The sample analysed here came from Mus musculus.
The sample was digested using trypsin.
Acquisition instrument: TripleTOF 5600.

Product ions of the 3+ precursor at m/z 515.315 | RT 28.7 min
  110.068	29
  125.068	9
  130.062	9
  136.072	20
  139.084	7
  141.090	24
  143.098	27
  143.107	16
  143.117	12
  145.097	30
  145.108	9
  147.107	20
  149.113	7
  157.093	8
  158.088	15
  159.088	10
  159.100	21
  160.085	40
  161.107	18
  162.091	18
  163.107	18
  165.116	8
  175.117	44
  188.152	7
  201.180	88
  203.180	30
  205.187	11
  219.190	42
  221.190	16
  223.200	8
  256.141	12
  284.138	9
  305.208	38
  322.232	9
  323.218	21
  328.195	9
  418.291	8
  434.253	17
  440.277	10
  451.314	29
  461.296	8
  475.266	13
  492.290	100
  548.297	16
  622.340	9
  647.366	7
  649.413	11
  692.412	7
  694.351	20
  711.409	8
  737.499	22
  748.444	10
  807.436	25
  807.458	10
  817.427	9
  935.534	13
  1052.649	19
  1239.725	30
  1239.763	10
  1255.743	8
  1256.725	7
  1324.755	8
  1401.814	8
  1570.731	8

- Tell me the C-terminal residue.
  Arginine, written R.

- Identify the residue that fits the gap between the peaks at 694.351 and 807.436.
  For a gap of 113.085, the match is leucine or isoleucine (L/I), with residue mass 113.084.

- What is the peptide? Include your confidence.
  (+304.21)-K(+304.21)LSDFGIR (prob. 98%)

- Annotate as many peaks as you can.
  492.29 is y4, 175.12 is y1, 1239.73 is b6-NH3, 807.44 is y7, 737.50 is b1, 694.35 is y6, 1052.65 is b4, 475.27 is y4-NH3, 328.20 is y3-NH3, 1256.73 is b6

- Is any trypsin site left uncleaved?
  Total missed: 1 (after K1).

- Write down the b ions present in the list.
  b1, b4 and b6.